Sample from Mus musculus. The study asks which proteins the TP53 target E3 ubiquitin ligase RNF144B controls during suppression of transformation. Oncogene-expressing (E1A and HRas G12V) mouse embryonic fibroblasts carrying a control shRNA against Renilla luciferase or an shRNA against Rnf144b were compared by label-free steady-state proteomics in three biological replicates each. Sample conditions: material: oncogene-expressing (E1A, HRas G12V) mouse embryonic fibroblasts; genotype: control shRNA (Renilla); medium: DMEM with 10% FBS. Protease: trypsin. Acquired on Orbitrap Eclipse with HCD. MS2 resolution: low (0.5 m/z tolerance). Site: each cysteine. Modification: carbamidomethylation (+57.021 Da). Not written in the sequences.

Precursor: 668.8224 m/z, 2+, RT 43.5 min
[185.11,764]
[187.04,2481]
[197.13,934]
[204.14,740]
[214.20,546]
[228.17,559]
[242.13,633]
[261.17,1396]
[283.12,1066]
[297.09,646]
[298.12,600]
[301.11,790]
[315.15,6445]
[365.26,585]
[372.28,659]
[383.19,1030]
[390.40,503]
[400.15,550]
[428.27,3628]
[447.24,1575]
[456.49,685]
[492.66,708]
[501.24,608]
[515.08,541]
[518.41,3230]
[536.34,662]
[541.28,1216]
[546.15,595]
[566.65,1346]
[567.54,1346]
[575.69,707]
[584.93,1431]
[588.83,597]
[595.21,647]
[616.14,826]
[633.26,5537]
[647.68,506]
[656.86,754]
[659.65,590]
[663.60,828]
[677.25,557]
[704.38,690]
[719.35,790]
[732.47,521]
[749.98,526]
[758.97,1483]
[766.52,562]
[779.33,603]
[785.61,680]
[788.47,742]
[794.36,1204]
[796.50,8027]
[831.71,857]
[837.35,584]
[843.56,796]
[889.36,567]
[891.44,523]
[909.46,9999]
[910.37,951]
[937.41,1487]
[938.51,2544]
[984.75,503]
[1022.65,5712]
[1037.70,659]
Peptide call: DAQILYN[+0.9840]AGENK [confident]
Precursor error: -0.3 ppm
Bond coverage: 8 of 11
Source protein: Annexin A3 (Anxa3, O35639)
Protein positions: 178-189
Neutral mass: 1335.630 Da
Order not shown by the fragments: D1-A2, G9-E10, N11-K12
Explained peaks: 187.04 b2; 261.17 y2; 297.09 b3-H2O; 315.15 b3; 372.28 y3-H2O; 400.15 a4; 428.27 b4; 447.24 y4; 501.24 y5-NH3; 518.41 y5; 541.28 b5; 633.26 y6; 704.38 b6; 779.33 y7-NH3; 796.50 y7; 891.44 y8-H2O; 909.46 y8; 910.37 y8 isotope; 1022.65 y9